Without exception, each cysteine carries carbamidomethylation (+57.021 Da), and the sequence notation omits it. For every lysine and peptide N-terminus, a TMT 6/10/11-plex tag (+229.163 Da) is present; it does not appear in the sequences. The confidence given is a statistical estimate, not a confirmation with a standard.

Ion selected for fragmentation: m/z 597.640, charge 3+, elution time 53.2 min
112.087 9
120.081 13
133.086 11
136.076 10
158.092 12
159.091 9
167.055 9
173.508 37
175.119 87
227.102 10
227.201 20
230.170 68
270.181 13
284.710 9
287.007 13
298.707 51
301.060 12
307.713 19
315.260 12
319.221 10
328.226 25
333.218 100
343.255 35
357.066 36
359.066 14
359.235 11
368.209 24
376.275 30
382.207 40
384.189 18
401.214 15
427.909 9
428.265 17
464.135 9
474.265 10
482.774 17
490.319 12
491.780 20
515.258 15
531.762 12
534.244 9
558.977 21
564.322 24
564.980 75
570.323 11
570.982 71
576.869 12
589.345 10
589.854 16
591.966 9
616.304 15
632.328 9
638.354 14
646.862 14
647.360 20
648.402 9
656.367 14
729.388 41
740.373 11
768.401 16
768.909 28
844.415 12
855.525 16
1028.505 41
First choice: IPRS[Phospho]PSDLTNPER
Confidence in the match: 0.99
Modified residues: phosphorylation on S4
Molecular formula: C70[13C]4H125N21[15N]O27P
Calculated mass: 1789.8927 Da
Share of listed intensity explained: 51%
Bond coverage: 9 of 12
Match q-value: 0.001
Organism: Homo sapiens
Order not fixed by the main ion series: P2-R3, P5-S6, P11-E12
Matched peaks:
175.119	y1+
401.214	y3+
515.258	y4+
616.304	y5+
729.388	y6+
844.415	y7+
1028.505	y9+
343.255	b1+
298.707	b3++
382.207	b4++
531.762	b7++
158.092	y1-NH3+
384.189	y3-NH3+
333.218	b4-H3PO4++
482.774	b7-H3PO4++
646.862	b10-H3PO4++
315.260	a1+
564.980	prec-H3PO4+++
591.966	prec-NH3+++
227.102	int PE
112.087	imm. R-NH3
230.170	tag ion
647.360	b10-H3PO4++ iso1

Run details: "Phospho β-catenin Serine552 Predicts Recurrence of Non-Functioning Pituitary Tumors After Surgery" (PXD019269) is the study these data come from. Source organism: Homo sapiens. Conditions of this sample: material: pituitary tumour tissue; clinical group: non-functioning pituitary tumour; extract: TiO2 phosphopeptide enrichment; tmt channels: non-invasive/non-recurrent (126), invasive (127, 129), recurrent (130); fraction: bRPLC fraction 2. Protein cleavage by trypsin. MS2 spectra: HCD, acquired on LTQ Orbitrap.